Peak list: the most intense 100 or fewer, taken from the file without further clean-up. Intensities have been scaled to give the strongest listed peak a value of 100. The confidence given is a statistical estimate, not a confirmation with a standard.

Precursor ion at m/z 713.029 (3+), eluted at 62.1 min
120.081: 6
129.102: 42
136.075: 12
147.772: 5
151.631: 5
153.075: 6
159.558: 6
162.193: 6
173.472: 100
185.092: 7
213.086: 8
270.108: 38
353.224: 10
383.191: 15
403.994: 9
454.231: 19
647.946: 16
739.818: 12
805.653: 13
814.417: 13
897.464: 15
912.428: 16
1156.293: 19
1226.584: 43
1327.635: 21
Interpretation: DPGLAGVSLTGGLSYKEDTKE [probable]
PTMs: none
Explained intensity: 42%
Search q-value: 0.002
Protein: Tumor necrosis factor ligand superfamily member 9 (TNFSF9, P41273)
Protein positions: 112-132
Precursor neutral mass: 2136.065 Da
Order not fixed by the main ion series: D1-P2, G6-L9, G11-S14, Y15-E21
Peaks accounted for: 136.075 = immonium Y | 185.092 = a2+ | 213.086 = b2+ | 270.108 = b3+ | 383.191 = b4+ | 454.231 = b5+ | 814.417 = b17-H2O++ | 912.428 = y7+ | 1226.584 = y11+ | 1327.635 = y12+

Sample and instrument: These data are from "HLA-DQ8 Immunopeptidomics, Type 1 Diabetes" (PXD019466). The sample is from Homo sapiens. Sample conditions: material: B lymphoblastoid cells (EBV-transformed), HLA-DQ8 immunopurified peptides; extract: anti-HLA-DQ immunoaffinity, acid elution. These are peptides measured without any protease digest. Acquisition was done on Orbitrap Fusion.